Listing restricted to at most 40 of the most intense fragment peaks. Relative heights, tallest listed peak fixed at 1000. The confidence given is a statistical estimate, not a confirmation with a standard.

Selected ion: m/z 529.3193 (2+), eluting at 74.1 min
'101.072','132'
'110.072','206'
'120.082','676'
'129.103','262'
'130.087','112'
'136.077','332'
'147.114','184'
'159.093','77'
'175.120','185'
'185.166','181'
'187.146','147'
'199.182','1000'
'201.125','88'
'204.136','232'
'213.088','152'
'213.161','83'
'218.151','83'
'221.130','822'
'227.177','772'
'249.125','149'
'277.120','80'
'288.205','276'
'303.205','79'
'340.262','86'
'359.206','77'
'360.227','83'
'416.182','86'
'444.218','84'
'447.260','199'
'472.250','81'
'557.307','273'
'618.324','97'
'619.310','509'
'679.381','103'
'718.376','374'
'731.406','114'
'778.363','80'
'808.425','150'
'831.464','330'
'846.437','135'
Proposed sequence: LLLVGDSGVGK [99%]
Modified residues: none
Precursor error: +5.8 ppm
Intensity explained: 49%
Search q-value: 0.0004
Protein match: Ras-related protein SEC4 (SEC4, P0CY31)
Species: Candida albicans
Stretches of unproven order: G5-D6
Peak assignments:
ion	m/z
a2	199.182
b2	227.177
y7	619.310
y8	718.376
y9	831.464
y1-H2O	129.103
y2	204.136
y5	447.260
y1	147.114
int LV-CO	185.166
y1-NH3	130.087
b3	340.262
int LV	213.161
y4	360.227
y3	303.205

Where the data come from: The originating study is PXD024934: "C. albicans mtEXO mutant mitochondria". The biological material was derived from Candida albicans. The sample: material: isolated mitochondria; extract: FASP trypsin digest. The enzyme used for digestion was trypsin. Mass spectrometer: LTQ Orbitrap Elite. Fragmentation method: HCD.